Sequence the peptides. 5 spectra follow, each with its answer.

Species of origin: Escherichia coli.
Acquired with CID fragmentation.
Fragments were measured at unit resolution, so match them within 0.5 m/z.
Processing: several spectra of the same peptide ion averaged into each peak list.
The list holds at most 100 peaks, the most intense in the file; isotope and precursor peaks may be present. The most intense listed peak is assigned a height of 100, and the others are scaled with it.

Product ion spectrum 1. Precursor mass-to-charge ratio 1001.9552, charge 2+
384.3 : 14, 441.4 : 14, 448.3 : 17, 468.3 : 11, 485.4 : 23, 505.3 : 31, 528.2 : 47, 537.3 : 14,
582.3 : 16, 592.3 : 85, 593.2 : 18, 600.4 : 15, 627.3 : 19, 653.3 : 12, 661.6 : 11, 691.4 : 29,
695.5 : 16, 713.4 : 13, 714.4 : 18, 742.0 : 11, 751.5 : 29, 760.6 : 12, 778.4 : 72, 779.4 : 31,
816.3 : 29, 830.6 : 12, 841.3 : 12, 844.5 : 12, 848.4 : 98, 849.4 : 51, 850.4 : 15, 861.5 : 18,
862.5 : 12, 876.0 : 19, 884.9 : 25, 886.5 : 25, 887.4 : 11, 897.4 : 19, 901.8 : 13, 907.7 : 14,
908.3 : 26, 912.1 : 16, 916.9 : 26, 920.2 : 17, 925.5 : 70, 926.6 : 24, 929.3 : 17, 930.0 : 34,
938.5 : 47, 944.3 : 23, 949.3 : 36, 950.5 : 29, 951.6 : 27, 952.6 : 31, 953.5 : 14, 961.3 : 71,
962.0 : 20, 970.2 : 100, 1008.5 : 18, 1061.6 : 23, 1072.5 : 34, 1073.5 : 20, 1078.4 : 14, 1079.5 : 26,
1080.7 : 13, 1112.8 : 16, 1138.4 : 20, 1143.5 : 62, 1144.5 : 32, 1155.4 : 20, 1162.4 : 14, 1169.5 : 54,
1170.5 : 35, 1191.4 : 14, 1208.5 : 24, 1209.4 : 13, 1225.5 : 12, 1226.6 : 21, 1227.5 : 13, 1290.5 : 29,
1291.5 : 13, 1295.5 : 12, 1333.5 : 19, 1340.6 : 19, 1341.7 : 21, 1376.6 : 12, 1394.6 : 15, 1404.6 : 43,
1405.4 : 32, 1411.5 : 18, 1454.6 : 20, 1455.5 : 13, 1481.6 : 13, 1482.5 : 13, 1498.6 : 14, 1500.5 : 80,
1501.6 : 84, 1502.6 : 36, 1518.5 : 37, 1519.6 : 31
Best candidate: GISNLNNM(ox)AM(ox)FSVSGPGM(ox)K
How sure: 0.99
What each peak is: 448.3 y4; 505.3 y5; 592.3 y6; 691.4 y7; 778.4 y8; 925.5 y9; 1072.5 y10; 1143.5 y11; 1290.5 y12; 1404.6 y13; 1518.5 y14; 916.9 y17(2+); 485.4 b5; 713.4 b7; 1078.4 b10; 1225.5 b11; 1498.6 b14; 468.3 b5-NH3; 582.3 b6-NH3; 1208.5 b11-NH3; 1394.6 b13-NH3; 593.2 y6 M+1; 779.4 y8 M+1; 926.6 y9 M+1; 1073.5 y10 M+1; 1144.5 y11 M+1; 1209.4 b11-NH3 M+1; 1291.5 y12 M+1; 1405.4 y13 M+1; 1519.6 y14 M+1

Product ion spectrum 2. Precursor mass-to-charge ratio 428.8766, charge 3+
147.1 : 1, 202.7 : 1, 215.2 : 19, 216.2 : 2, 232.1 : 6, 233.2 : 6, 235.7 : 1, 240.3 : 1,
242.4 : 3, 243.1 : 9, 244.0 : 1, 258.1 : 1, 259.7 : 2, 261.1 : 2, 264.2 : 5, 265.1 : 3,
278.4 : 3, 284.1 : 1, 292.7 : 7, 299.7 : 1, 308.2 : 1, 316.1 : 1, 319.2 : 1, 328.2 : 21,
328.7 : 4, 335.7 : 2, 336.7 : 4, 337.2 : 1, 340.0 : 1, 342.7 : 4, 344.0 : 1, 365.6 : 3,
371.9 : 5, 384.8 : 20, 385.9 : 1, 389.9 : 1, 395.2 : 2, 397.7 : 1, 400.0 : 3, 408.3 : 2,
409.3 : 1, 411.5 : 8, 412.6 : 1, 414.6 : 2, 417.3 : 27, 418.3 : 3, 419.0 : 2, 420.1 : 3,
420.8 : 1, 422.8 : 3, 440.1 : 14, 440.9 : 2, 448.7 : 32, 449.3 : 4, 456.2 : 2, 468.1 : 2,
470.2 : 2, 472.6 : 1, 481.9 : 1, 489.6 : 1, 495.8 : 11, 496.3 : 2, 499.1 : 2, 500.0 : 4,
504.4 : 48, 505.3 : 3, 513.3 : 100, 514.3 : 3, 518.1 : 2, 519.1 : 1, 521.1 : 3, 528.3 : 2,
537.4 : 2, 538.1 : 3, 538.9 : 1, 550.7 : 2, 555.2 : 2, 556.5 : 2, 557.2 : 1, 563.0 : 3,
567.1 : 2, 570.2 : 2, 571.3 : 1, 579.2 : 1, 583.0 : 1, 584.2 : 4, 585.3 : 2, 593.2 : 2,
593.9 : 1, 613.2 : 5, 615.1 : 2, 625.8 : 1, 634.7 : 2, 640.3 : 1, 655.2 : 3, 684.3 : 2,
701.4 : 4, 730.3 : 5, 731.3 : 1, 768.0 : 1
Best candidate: C(cam)VEQLANWHK
How sure: 0.99
What each peak is: 584.2 y4; 655.2 y5; 328.2 y5(2+); 384.8 y6(2+); 448.7 y7(2+); 513.3 y8(2+); 701.4 b6; 504.4 y8-H2O(2+); 243.1 b2-NH3; 232.1 a2

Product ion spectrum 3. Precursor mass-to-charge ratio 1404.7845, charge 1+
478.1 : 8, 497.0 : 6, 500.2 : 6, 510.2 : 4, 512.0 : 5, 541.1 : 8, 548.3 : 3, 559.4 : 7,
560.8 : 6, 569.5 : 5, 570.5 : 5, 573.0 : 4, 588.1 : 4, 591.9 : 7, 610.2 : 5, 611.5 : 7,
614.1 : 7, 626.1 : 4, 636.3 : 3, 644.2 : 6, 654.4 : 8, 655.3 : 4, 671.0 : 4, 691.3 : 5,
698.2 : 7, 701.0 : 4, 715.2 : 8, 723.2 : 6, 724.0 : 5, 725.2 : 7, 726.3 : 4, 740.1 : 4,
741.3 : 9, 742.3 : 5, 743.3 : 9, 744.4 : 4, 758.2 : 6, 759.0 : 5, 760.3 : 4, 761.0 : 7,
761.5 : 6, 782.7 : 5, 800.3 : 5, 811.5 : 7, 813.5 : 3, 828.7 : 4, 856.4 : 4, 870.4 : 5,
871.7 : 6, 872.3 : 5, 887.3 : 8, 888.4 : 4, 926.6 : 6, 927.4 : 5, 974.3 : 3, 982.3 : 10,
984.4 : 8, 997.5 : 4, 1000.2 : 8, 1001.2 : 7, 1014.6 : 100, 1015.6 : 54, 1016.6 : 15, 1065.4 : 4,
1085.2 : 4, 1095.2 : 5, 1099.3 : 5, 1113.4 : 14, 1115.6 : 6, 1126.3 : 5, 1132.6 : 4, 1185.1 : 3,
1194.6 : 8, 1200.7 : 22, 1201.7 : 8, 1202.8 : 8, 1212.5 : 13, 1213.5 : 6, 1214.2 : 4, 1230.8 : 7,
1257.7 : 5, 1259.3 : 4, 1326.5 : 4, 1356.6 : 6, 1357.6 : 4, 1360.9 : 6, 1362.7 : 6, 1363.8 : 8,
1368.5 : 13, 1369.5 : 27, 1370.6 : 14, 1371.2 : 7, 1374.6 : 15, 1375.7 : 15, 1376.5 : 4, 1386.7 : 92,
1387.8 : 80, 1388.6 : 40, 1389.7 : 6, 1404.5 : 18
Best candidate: FGGESVLAGSIIVR
How sure: 0.99
What each peak is: 1014.6 y10; 1200.7 y12; 743.3 b8-H2O; 887.3 b10-H2O; 1113.4 b12-H2O; 1212.5 b13-H2O; 1202.8 a13; 1386.7 parent-H2O; 744.4 b8-H2O M+1; 888.4 b10-H2O M+1; 1015.6 y10 M+1; 1201.7 y12 M+1; 1213.5 b13-H2O M+1

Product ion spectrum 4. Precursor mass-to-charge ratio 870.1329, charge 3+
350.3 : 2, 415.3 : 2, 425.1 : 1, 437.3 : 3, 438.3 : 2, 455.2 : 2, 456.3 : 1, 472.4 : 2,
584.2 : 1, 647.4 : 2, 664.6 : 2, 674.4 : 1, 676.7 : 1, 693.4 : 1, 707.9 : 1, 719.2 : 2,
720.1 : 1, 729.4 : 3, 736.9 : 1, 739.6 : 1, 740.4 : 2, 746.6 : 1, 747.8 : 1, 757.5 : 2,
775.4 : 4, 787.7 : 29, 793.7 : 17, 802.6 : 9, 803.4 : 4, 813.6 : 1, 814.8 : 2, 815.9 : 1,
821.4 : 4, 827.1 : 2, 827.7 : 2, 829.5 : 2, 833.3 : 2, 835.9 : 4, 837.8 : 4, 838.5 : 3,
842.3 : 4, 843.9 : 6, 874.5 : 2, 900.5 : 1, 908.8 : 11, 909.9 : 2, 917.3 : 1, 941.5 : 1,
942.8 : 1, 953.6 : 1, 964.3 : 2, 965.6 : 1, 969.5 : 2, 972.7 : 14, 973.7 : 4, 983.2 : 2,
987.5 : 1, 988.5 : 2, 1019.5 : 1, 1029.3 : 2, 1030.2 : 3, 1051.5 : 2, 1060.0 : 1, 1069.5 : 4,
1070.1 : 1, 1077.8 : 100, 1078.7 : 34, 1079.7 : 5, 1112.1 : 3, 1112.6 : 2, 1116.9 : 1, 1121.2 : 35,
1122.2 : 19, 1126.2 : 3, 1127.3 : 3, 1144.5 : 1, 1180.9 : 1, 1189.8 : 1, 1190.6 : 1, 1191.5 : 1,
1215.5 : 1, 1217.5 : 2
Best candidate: ETHSPLQVIFQGSLLESGGRPVTR
How sure: 0.90
What each peak is: 802.6 y15(2+); 908.8 y17(2+); 972.7 y18(2+); 1029.3 y19(2+); 1077.8 y20(2+); 1121.2 y21(2+); 787.7 y22-H2O(3+); 775.4 b7-H2O; 793.7 y22(3+) or y15-H2O(2+)

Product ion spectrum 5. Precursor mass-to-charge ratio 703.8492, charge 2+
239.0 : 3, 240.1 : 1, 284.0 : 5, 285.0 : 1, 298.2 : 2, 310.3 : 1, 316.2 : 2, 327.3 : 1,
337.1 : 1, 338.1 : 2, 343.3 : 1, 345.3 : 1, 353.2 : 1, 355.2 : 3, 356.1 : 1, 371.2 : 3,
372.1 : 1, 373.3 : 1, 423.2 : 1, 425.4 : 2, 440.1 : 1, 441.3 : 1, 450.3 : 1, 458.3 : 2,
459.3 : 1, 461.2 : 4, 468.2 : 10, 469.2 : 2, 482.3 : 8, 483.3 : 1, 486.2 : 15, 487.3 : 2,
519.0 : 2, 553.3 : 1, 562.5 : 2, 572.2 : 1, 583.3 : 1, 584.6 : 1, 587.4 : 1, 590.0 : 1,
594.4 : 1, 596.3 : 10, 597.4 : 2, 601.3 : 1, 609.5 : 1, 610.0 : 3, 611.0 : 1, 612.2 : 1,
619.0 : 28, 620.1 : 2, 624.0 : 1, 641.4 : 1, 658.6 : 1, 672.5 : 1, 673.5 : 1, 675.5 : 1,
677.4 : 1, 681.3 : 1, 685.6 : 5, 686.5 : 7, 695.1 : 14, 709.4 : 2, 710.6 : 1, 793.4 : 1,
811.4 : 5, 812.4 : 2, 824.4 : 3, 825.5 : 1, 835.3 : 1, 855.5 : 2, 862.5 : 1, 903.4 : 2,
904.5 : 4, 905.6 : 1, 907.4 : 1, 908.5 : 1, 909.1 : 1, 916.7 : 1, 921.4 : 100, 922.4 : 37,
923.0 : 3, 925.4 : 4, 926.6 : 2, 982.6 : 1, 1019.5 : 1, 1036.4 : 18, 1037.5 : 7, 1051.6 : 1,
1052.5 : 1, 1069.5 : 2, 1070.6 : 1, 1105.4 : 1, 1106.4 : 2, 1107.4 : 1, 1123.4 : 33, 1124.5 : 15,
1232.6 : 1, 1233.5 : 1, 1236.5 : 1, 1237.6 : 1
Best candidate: GLISDPDLNGSYR
How sure: 0.99
What each peak is: 338.1 y2; 482.3 y4; 596.3 y5; 355.2 y6(2+); 824.4 y7; 921.4 y8; 461.2 y8(2+); 1036.4 y9; 1123.4 y10; 562.5 y10(2+); 619.0 y11(2+); 371.2 b4; 486.2 b5; 811.4 b8; 925.4 b9; 904.5 y8-NH3; 468.2 b5-H2O; 695.1 parent-H2O(2+); 372.1 b4 M+1; 469.2 b5-H2O M+1; 483.3 y4 M+1; 487.3 b5 M+1; 597.4 y5 M+1; 812.4 b8 M+1; 825.5 y7 M+1; 905.6 y8-NH3 M+1; 922.4 y8 M+1; 926.6 b9 M+1; 1037.5 y9 M+1; 1124.5 y10 M+1